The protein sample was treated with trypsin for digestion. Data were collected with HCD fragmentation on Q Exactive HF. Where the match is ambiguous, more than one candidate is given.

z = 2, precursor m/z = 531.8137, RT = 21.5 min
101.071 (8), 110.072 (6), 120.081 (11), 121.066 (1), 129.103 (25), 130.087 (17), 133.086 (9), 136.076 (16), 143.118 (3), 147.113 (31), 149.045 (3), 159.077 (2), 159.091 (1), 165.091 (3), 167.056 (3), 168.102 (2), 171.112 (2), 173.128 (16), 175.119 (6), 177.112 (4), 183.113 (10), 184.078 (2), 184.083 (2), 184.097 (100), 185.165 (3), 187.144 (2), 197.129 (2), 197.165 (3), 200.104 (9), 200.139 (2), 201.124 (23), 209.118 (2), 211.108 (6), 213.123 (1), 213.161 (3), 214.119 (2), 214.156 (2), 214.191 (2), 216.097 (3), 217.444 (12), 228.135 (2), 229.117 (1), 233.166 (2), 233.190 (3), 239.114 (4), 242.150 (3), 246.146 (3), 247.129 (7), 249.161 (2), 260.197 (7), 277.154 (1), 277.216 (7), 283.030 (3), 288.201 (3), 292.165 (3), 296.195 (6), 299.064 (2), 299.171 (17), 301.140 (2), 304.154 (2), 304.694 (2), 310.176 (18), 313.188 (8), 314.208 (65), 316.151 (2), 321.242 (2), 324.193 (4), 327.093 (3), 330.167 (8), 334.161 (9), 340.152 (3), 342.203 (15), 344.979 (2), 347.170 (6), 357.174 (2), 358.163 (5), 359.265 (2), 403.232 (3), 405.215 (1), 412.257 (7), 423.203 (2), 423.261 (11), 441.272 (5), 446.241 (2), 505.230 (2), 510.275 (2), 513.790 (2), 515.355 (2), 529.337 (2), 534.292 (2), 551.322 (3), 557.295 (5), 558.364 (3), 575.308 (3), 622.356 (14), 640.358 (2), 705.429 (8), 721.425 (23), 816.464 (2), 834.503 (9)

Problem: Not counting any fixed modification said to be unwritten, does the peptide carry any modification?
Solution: Affirmative: succinylation on K1.

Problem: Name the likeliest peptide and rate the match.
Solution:
1. K[+100.0160]LVAQLYK | strong, 90%

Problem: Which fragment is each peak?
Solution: y_1 147.113; y_2 310.176; y_3 423.261; y_4 551.322; y_5 622.356; y_6 721.425; y_7 834.503; b_2 342.203; b_3 441.272; y_1-H2O 129.103; y_1-NH3 130.087; y_2-H2O 292.165; y_4-NH3 534.292; b_2-H2O 324.193; a_1 201.124; a_2 314.208; int. VAQ 299.171; int. AQL 313.188; int. QLY 405.215; int. LVAQ 412.257; imm Q 101.071; imm Y 136.076

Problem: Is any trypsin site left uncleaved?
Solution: Missed sites: 0.

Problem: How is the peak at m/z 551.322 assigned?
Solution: For m/z 551.322, the assignment is y_4: the last 4 residues (QLYK), charge 1+.

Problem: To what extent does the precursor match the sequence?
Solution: The m/z calculates to 531.8133, so the error is +0.7 ppm.

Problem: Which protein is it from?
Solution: Citrate synthase, mitochondrial (Cs, Q9CZU6), residues 375 to 382.